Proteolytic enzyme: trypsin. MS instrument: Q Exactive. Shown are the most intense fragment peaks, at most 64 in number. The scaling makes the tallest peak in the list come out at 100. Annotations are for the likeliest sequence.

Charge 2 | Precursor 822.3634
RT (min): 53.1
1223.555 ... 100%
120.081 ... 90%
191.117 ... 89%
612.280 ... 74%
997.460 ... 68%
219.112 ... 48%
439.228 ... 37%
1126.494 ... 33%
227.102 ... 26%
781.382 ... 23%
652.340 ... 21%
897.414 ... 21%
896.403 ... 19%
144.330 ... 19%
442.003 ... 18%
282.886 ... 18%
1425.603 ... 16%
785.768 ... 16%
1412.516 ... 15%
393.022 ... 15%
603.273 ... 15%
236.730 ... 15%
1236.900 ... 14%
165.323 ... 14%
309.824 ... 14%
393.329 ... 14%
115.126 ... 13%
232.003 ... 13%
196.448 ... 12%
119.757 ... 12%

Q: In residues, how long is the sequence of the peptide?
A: Its length is 14 residues.

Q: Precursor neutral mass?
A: From (m/z − 1.00728) × 2 we get 1642.712 Da.

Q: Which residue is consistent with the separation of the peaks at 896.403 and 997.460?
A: It works out to 101.057, which fits threonine (T) (residue mass 101.048).

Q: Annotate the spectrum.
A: 439.228 [y3] | 652.340 [y5] | 781.382 [y6] | 896.403 [y7] | 997.460 [y8] | 1126.494 [y9] | 1223.555 [y10] | 612.280 [y10^2] | 1425.603 [y12] | 219.112 [b2] | 603.273 [y10-H2O^2] | 191.117 [a2] | 227.102 [PE internal] | 120.081 [immonium F] | 897.414 [y7+i]

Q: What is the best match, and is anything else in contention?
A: AFSDPETDENVTYR - 0.99

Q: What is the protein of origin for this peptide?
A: Plectin b (LOC115567390, A0A671WSJ2), residues 3555 to 3568.